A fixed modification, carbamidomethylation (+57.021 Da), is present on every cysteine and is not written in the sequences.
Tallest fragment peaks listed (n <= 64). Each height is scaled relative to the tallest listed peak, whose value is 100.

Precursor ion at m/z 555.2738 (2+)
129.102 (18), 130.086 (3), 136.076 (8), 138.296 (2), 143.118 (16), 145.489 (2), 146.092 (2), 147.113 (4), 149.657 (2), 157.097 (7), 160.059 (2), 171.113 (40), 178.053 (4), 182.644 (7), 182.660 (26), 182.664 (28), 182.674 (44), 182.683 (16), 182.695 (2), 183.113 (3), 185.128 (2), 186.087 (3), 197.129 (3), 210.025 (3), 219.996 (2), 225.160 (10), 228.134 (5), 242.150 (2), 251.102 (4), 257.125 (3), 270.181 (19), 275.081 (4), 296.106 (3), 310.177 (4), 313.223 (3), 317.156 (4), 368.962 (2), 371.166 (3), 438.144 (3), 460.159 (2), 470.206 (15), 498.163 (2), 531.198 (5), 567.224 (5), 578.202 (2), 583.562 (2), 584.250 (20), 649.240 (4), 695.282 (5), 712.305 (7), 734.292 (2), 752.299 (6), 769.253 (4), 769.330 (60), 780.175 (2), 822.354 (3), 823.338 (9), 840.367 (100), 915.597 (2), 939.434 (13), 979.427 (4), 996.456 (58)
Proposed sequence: IGVAGQNCYK
Probability correct: 99%
Modified residues: only the fixed ones; Molecular formula: C47H76N14O15S; Calculated mass: 1108.5335 Da; Precursor mass error: -0.4 ppm; Explained intensity: 68%; Bond coverage: 9 of 9; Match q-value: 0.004; Order taken from the database: none
What each peak is: 840.367 is y7+, 769.330 is y6+, 996.456 is y9+, 171.113 is b2+, 584.250 is y4+, 270.181 is b3+, 129.102 is y1-H2O+, 143.118 is a2+, 470.206 is y3+, 939.434 is y8+, 823.338 is y7-NH3+, 136.076 is immonium Y, 712.305 is y5+, 157.097 is internal-GV, 752.299 is y6-NH3+, 567.224 is y4-NH3+, 228.134 is internal-GVA, 695.282 is y5-NH3+, 979.427 is y9-NH3+, 310.177 is y2+, 275.081 is internal-NC, 147.113 is y1+, 371.166 is internal-AGQN, 186.087 is internal-GQ, 438.144 is internal-NCY, 130.086 is y1-NH3+, 257.125 is internal-AGQ, 460.159 is internal-GQNC

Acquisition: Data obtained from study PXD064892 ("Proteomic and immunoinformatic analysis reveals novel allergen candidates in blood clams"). enzyme=trypsin. The mass spectrometer used for acquisition was Orbitrap Exploris 240.